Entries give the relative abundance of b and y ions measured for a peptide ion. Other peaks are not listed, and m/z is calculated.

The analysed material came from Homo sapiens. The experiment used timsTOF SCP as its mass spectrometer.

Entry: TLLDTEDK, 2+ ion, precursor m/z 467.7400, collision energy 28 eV
262.140 81 y2+
391.182 73 y3+
492.230 66 y4+
607.257 100 y5+
720.341 26 y6+
833.425 57 y7+

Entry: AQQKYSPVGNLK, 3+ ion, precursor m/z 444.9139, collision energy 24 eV
265.668 30 y5++
374.240 57 y3+
402.206 44 b7++
431.261 100 y4+
439.243 41 y8++
451.740 45 b8++
530.330 76 y5+
619.320 38 b5+
631.349 70 y11++
803.405 43 b7+
902.473 31 b8+
959.495 35 b9+

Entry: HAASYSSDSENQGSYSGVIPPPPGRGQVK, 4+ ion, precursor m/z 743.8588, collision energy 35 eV
209.103 25 b2+
280.140 31 b3+
367.172 26 b4+
410.167 31 b8++
419.748 33 y8++
453.683 16 b9++
468.275 38 y9++
516.801 100 y10++
530.236 17 b5+
573.343 30 y11++
575.226 28 b11++
617.268 35 b6+
639.255 35 b12++
651.388 37 y13++
667.766 34 b13++
694.904 34 y14++
704.300 21 b7+
711.282 22 b14++
741.437 7 y7+
776.436 34 y15++
819.327 17 b8+
819.952 47 y16++
838.489 6 y8+
848.462 33 y17++
864.840 26 b17++
906.359 15 b9+
912.492 26 y18++
914.374 17 b18++
935.542 13 y9+
969.513 20 y19++
1032.595 18 y10+
1035.401 23 b10+
1077.551 21 y21++
1149.444 16 b11+
1277.503 17 b12+

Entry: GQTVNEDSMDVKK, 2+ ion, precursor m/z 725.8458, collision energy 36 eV
275.208 80 y2+
489.303 75 y4+
707.376 100 y6+
822.403 54 y7+
831.348 78 b8+
951.445 100 y8+
1065.488 55 y9+

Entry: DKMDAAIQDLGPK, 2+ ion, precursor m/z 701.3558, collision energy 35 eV
244.129 66 b2+
375.170 60 b3+
414.271 100 y4+
490.197 42 b4+
561.234 28 b5+
632.271 53 b6+
657.357 35 y6+
745.355 91 b7+
770.441 39 y7+
841.478 47 y8+
912.515 35 y9+
1027.542 44 y10+
1158.582 28 y11+

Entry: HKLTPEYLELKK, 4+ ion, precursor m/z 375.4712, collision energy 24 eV
275.208 52 y2+
379.245 54 b3+
388.292 60 y3+
480.293 67 b4+
517.334 100 y4+
706.388 98 b6+
793.482 82 y6+
869.452 64 b7+

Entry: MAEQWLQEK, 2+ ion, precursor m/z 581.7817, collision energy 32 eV
276.155 39 y2+
332.127 74 b3+
404.214 77 y3+
460.186 45 b4+
517.298 100 y4+
646.265 33 b5+
703.377 81 y5+
759.349 76 b6+
831.436 17 y6+
960.479 90 y7+
1031.516 55 y8+

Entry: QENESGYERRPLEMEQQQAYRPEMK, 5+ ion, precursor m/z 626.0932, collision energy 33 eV
278.153 57 y2+
412.210 47 y6++
447.729 100 y7++
504.249 30 y4+
511.758 44 y8++
625.281 25 b10++
660.350 32 y5+
730.350 37 b12++
823.413 45 y6+
860.391 33 b14++
894.450 32 y7+
924.913 46 b15++
988.942 44 b16++
1022.509 21 y8+

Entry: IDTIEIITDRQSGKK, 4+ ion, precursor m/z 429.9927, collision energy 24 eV
229.118 24 b2+
275.208 29 y2+
330.166 27 b3+
332.229 6 y3+
409.728 6 y7++
419.261 33 y4+
443.250 18 b4+
460.251 38 y8++
516.793 100 y9++
547.320 9 y5+
572.293 31 b5+
573.336 36 y10++
637.857 27 y11++
685.377 11 b6+
694.399 36 y12++
802.436 20 y14++
818.448 23 y7+
919.496 15 y8+

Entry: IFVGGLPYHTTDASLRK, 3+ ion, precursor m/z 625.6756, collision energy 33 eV
261.160 20 b2+
360.228 20 b3+
417.250 18 b4+
474.271 21 b5+
503.330 20 y4+
514.778 50 y9++
574.367 22 y5+
593.816 21 b11++
596.309 30 y10++
644.836 45 y11++
689.394 18 y6+
729.889 13 y13++
730.364 32 b14++
758.399 88 y14++
790.442 10 y7+
807.934 100 y15++
881.468 26 y16++
891.489 15 y8+
1028.548 19 y9+
1191.612 14 y10+
1288.664 15 y11+

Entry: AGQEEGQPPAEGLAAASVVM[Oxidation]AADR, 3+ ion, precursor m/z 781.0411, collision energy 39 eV
290.146 68 y2+
361.183 62 y3+
386.167 34 b4+
515.210 43 b5+
572.231 28 b6+
579.255 68 y5+
678.324 55 y6+
700.290 40 b7+
777.392 6 y7+
821.417 100 y17++
864.424 34 y8+
935.461 29 y9+
1006.499 7 y10+
1077.536 58 y11+
1264.580 36 b13+

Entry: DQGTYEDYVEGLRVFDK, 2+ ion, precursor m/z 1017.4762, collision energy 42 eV
301.114 78 b3+
402.162 80 b4+
409.208 85 y3+
508.277 97 y4+
664.378 100 y5+
694.268 61 b6+
809.295 51 b7+
834.483 36 y7+
963.526 87 y8+
972.358 65 b8+
1200.469 49 b10+
1340.684 51 y11+

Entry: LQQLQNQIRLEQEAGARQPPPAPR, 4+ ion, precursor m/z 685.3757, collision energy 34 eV
370.208 69 b3+
483.293 63 b4+
559.315 100 y11++
752.387 73 y14++
808.929 50 y15++

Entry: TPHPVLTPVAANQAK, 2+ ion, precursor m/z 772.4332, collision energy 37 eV
336.167 73 b3+
460.251 100 y4+
531.289 83 y5+
645.372 42 b6+
1111.647 18 y11+